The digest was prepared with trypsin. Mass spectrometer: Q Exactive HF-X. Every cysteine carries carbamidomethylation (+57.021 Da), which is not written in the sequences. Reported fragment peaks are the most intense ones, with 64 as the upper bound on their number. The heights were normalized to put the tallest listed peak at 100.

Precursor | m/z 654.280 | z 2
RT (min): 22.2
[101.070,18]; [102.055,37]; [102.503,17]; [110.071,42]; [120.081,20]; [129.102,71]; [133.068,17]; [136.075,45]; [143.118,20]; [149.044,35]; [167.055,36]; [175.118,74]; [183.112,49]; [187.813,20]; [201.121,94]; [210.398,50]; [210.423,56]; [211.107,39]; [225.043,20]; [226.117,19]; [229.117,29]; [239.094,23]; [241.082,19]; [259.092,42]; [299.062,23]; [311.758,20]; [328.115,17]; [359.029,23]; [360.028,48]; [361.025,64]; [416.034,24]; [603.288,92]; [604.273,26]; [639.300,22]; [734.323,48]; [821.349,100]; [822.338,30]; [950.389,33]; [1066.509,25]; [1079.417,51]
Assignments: 175.118 y1 +R, 603.288 y6, 734.323 y7 +M, 821.349 y8 +S, 950.389 y9 +E, 1079.417 y10 +E, 229.117 b2 +EV, 211.107 b2-H2O, 102.055 a1, 201.121 a2
Best match: EVEESMGNAGER (prob. 99%)
Mods: none | Chemical formula: C50H82N16O23S | Backbone bonds with an ion: 6 of 11 | Precursor neutral mass: 1306.545 Da | Residues the ladder does not order: E1-V2, G7-E11